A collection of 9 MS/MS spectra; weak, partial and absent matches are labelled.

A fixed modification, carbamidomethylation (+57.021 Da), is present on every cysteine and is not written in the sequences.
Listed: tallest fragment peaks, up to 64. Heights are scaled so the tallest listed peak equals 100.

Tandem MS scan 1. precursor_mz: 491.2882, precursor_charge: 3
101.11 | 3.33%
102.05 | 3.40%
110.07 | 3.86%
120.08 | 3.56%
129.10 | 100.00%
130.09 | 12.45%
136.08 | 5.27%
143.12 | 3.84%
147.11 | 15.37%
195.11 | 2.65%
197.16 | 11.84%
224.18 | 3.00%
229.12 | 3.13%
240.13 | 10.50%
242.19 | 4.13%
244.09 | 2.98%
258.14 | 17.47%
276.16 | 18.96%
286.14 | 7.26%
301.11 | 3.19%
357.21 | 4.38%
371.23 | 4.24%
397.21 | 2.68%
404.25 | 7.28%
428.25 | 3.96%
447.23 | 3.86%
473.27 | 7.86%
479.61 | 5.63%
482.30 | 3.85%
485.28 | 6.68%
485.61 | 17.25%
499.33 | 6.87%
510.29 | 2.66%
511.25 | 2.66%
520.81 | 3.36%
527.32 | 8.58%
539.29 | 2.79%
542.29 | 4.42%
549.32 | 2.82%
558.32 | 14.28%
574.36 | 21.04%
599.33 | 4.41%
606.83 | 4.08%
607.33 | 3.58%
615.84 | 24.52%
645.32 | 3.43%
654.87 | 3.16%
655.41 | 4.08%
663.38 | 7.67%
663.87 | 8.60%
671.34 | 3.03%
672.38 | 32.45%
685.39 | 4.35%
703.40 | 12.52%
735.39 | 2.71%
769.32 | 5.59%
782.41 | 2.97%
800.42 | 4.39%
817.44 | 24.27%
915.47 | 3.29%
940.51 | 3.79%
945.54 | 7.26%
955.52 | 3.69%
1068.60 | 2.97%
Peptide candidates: no reliable match

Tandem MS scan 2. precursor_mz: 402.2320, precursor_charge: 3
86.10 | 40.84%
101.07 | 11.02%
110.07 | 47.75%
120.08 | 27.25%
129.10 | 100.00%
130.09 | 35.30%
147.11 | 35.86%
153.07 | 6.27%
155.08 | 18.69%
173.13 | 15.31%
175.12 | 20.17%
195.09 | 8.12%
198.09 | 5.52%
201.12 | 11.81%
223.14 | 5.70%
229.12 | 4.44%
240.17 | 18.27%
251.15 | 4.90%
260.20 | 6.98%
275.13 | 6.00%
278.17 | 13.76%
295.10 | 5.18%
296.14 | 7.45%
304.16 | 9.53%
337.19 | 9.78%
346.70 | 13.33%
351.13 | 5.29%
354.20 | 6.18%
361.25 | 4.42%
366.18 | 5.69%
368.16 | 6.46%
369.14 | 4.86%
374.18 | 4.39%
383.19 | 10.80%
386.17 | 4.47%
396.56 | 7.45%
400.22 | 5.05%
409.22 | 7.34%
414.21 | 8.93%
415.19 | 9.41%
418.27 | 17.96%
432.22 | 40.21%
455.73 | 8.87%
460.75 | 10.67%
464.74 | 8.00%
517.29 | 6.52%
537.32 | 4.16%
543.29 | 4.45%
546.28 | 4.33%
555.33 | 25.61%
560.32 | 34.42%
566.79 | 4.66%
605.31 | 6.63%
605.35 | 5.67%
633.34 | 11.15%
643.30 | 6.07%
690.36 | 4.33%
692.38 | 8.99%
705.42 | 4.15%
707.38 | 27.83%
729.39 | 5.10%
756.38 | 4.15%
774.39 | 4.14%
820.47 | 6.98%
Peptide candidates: unassigned

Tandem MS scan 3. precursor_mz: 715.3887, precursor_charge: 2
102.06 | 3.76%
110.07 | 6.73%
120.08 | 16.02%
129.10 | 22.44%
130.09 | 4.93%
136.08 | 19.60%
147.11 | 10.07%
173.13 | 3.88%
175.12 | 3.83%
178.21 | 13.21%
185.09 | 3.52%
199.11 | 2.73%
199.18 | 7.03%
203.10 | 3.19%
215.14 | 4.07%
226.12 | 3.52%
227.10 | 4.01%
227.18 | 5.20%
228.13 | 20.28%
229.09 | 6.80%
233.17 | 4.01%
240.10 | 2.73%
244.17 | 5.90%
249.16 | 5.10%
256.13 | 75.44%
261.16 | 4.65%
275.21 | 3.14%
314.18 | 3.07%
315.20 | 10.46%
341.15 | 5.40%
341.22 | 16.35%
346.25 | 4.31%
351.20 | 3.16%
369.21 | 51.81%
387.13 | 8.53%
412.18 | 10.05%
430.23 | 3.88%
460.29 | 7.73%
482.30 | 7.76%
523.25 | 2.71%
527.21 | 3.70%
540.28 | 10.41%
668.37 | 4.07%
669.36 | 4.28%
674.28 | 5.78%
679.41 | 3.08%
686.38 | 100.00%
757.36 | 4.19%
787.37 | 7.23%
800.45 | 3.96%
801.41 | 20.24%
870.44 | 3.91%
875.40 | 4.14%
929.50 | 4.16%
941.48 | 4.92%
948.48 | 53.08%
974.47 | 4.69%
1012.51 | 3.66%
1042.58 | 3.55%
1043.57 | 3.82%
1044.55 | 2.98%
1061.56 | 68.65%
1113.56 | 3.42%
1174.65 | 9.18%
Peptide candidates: no confident match

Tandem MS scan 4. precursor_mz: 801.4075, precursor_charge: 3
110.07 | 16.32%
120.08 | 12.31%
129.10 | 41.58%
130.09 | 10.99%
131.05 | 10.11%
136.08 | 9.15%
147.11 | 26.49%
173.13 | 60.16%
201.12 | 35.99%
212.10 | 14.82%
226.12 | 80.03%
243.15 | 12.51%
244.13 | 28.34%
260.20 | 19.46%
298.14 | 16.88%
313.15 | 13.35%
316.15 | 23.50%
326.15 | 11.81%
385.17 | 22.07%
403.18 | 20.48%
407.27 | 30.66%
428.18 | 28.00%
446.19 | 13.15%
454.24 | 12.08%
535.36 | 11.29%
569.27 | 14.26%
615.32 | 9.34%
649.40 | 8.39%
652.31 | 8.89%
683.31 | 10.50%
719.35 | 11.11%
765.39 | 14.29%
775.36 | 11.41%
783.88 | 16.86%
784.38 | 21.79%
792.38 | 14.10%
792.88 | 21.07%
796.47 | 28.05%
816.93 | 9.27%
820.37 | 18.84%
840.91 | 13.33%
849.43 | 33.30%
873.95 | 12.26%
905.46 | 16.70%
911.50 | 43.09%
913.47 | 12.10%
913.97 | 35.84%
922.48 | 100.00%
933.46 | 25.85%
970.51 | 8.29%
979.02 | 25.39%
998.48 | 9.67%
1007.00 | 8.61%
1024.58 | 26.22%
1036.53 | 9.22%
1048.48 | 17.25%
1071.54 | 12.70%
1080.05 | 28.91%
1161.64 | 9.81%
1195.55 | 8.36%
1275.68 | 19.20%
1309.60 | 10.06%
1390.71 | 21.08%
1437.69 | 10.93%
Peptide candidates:
- [Acetyl]-SISDLPNNKDNHIDFNKFLK picked at isotope +1: almost certain, 99%
Peak assignments: 110.07 immonium H, 120.08 immonium F, 129.10 y1-H2O, 130.09 y1-NH3, 147.11 y1, 173.13 internal IS-CO, 201.12 internal IS, 212.10 internal PN, 243.15 internal NK, 244.13 internal KD, 260.20 y2, 298.14 internal ISD-H2O, 316.15 internal ISD, 326.15 internal PNN, 407.27 y3, 454.24 internal PNNK, 535.36 y4, 569.27 internal PNNKD, 649.40 y5, 683.31 internal PNNKDN, 796.47 y6, 816.93 y13^2, 873.95 y14^2, 911.50 y7, 913.47 y15-H2O^2, 913.97 y15-NH3^2, 922.48 y15^2, 970.51 y16-NH3^2, 979.02 y16^2, 1024.58 y8, 1036.53 y17^2, 1080.05 y18^2, 1161.64 y9, 1275.68 y10, 1390.71 y11

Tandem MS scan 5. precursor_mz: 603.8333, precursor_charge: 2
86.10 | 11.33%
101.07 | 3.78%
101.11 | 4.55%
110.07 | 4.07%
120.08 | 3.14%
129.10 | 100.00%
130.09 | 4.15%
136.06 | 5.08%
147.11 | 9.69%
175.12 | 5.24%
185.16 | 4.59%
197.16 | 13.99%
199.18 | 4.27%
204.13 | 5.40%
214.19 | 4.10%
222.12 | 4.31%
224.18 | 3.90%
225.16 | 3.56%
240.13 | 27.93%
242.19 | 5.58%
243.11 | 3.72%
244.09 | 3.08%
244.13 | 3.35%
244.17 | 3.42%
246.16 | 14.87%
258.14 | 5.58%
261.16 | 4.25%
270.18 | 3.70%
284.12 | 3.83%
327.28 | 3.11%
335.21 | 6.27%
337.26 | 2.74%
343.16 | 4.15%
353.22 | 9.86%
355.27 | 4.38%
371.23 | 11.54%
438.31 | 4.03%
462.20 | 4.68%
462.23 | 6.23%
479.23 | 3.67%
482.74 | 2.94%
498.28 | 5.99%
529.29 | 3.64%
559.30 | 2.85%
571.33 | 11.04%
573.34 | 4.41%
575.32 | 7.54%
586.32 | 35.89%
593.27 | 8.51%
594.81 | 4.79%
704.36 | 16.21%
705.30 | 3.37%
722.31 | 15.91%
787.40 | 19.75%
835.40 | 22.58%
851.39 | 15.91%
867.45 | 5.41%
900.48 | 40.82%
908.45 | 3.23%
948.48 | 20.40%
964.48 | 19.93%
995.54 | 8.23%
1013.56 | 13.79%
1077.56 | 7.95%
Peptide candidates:
- KIIM[Oxidation]ELSEAR picked at isotope +1: almost certain, 99%
Peak assignments: 86.10 immonium L/I, 101.11 a1, 175.12 y1, 214.19 a2, 224.18 b2-H2O, 225.16 b2-NH3, 242.19 b2, 246.16 y2, 327.28 a3, 337.26 b3-H2O, 355.27 b3, 438.31 b4-CH4SO, 462.23 y4, 482.74 y8^2, 571.33 precursor-CH4SO^2, 575.32 y5, 594.81 precursor-NH3^2, 704.36 y6, 787.40 y7-CH4SO, 851.39 y7, 900.48 y8-CH4SO, 964.48 y8, 1013.56 y9-CH4SO, 1077.56 y9

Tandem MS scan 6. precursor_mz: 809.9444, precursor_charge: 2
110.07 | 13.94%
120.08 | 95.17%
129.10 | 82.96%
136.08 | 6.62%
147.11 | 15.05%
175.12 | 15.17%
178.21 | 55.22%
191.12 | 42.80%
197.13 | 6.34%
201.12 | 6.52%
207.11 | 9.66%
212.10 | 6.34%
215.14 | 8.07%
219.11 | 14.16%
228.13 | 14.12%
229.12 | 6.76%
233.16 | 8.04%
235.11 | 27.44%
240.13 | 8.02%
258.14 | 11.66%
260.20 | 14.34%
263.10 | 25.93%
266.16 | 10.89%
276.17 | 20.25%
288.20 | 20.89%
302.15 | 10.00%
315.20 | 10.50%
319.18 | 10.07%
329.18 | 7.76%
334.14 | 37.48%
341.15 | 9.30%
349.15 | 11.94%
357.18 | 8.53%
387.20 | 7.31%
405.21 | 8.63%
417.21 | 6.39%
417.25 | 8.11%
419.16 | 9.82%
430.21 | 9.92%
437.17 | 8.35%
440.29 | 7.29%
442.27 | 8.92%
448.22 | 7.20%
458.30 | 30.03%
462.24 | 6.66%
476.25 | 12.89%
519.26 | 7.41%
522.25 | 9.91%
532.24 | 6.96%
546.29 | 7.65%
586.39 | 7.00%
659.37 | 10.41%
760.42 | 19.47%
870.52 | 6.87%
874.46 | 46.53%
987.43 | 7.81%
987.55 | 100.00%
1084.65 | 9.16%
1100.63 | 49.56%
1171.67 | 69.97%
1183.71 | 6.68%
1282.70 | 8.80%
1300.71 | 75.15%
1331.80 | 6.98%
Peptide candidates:
- [Acetyl]-FKEAILNTLEEIR picked at isotope +1: almost certain, 99%
Peak assignments: 120.08 immonium F, 175.12 y1, 197.13 internal TL-H2O, 215.14 internal TL, 228.13 internal LN, 240.13 internal KE-H2O, 258.14 internal KE, 288.20 y2, 329.18 internal KEA, 417.25 y3, 442.27 internal KEAI, 546.29 y4, 659.37 y5, 760.42 y6, 874.46 y7, 987.55 y8, 1100.63 y9, 1171.67 y10, 1282.70 y11-H2O, 1300.71 y11

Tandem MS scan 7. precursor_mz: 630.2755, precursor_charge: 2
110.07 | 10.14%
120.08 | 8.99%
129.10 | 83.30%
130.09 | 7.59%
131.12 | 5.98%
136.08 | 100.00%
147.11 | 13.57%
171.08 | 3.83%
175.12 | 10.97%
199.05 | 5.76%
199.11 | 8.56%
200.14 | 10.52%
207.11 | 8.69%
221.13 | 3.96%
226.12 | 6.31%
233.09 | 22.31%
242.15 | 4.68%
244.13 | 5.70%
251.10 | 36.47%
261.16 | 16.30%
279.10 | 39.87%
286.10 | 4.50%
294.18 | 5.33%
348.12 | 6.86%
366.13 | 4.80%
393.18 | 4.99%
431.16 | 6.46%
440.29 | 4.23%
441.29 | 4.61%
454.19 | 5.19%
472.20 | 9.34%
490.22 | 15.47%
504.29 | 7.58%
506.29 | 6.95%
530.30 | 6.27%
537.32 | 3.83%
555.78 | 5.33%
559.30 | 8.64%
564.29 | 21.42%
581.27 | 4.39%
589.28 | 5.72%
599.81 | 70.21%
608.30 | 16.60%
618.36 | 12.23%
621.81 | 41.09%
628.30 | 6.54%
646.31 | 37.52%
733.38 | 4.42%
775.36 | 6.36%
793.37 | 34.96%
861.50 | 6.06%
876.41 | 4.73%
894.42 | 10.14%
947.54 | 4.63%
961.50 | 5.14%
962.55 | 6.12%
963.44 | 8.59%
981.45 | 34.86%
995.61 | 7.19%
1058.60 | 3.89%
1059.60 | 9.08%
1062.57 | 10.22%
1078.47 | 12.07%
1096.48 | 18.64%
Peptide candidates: no peptide assigned

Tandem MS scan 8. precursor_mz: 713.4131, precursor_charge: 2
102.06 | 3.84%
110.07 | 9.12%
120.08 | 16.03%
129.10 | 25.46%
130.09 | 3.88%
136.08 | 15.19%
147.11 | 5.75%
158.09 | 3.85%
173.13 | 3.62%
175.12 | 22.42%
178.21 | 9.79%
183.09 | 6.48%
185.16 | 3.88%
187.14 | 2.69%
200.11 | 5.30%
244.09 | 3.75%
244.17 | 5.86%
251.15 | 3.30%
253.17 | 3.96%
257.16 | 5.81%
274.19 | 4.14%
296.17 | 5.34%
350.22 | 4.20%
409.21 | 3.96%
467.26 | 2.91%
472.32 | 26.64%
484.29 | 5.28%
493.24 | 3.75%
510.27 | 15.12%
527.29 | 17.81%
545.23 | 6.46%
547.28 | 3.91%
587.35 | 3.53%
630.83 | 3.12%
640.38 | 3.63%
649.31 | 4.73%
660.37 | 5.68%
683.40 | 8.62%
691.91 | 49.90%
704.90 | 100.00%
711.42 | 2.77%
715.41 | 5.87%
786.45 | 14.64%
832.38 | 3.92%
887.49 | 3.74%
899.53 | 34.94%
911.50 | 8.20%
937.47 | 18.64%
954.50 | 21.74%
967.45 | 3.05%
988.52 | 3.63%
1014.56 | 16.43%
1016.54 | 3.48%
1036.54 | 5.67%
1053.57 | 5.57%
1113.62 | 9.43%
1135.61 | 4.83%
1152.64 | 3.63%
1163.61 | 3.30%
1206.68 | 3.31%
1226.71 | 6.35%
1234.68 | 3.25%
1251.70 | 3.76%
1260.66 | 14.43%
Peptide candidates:
- [Acetyl]-RLVDIAQDVVVR picked at isotope +1: almost certain, 99%
Peak assignments: 158.09 y1-NH3, 175.12 y1, 257.16 y2-NH3, 274.19 y2, 472.32 y4, 587.35 y5, 715.41 y6, 786.45 y7, 899.53 y8, 1014.56 y9, 1113.62 y10, 1226.71 y11

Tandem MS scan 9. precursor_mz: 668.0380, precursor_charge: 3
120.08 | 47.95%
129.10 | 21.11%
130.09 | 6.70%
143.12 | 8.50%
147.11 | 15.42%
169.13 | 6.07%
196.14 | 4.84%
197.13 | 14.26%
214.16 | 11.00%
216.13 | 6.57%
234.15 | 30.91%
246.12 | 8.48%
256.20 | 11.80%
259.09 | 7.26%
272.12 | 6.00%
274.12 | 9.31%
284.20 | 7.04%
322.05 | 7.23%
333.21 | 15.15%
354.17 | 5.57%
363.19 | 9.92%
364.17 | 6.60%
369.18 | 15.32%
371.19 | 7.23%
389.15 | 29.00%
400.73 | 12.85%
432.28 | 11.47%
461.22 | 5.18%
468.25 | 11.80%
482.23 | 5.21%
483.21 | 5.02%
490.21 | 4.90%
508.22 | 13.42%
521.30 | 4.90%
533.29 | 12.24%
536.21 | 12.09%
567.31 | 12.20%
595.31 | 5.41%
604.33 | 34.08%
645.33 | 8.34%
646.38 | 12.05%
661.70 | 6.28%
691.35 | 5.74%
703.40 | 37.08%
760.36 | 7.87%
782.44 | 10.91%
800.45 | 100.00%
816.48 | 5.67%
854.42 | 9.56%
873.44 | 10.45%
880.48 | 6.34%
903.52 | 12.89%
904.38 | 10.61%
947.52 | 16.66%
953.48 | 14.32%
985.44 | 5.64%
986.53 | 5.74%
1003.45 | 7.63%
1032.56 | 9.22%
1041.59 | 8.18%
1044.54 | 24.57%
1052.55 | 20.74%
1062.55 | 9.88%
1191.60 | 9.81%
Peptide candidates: no peptide assigned

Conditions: The sample was sourced from Borreliella burgdorferi.